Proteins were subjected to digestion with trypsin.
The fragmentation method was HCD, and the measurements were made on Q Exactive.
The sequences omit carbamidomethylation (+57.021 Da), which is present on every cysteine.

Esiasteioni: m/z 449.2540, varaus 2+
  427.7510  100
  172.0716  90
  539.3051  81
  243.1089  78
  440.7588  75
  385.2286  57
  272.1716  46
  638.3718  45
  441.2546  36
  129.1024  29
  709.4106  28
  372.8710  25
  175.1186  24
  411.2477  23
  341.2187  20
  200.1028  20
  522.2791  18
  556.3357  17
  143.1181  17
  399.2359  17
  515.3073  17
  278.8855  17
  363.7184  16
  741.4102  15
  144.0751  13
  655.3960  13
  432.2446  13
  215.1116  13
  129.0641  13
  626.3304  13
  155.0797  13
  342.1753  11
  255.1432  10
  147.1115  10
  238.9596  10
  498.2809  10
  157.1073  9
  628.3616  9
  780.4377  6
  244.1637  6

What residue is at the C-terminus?
R (arginine).

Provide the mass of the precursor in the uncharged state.
It is 896.493 Da, since (m/z − 1.00728) × 2 gives that value.

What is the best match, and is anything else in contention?
[+43.0058]-GAAVQRPR
Match confidence: good
Next best: none close

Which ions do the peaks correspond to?
144.0751: a2, 157.1073: y1-H2O, 172.0716: b2, 175.1186: y1, 215.1116: a3, 243.1089: b3, 255.1432: y2-NH3, 272.1716: y2, 342.1753: b4, 363.7184: y6²⁺, 399.2359: y7²⁺, 411.2477: y3-NH3, 539.3051: y4-NH3, 556.3357: y4, 626.3304: b6, 638.3718: y5-NH3, 655.3960: y5, 709.4106: y6-NH3, 780.4377: y7-NH3

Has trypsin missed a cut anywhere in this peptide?
Zero missed sites.